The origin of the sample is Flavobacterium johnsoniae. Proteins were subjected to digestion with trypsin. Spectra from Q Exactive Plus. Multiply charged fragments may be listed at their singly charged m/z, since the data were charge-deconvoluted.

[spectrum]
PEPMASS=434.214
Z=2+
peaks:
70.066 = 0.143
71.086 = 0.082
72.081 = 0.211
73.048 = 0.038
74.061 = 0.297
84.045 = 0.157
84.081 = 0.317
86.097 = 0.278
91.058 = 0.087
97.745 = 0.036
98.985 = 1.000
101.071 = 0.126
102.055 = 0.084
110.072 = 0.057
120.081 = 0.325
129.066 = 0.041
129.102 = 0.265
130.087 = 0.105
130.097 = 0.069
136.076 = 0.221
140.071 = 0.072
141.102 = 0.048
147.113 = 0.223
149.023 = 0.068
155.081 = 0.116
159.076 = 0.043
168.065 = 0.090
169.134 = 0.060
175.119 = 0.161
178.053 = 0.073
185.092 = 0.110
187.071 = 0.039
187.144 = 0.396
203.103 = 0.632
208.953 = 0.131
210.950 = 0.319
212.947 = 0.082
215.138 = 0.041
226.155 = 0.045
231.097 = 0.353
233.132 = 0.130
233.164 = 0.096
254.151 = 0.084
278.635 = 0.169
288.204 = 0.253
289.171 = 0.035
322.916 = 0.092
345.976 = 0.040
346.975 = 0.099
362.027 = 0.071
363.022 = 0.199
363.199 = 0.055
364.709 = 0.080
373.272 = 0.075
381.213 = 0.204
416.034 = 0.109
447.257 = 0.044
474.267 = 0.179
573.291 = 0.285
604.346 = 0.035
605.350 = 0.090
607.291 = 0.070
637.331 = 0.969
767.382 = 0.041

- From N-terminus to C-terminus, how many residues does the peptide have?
  Length: 7 residues.

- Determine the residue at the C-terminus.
  R, arginine.

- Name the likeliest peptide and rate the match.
  * TEYGEIR [90%]

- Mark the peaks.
  74.061 a1+, 84.045 Imm-E-H2O, 86.097 Imm-L/I, 102.055 Imm-E, 136.076 Imm-Y, 175.119 y1+, 203.103 a2+, 231.097 b2+, 288.204 y2+, 474.267 y4+, 637.331 y5+

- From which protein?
  Uncharacterized protein (BKM63_12685, A0A1J7C6Q9), residues 138 to 144 (shared; other genes: 1).

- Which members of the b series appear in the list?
  b2.

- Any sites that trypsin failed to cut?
  None.

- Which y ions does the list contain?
  y1, y2, y4 and y5.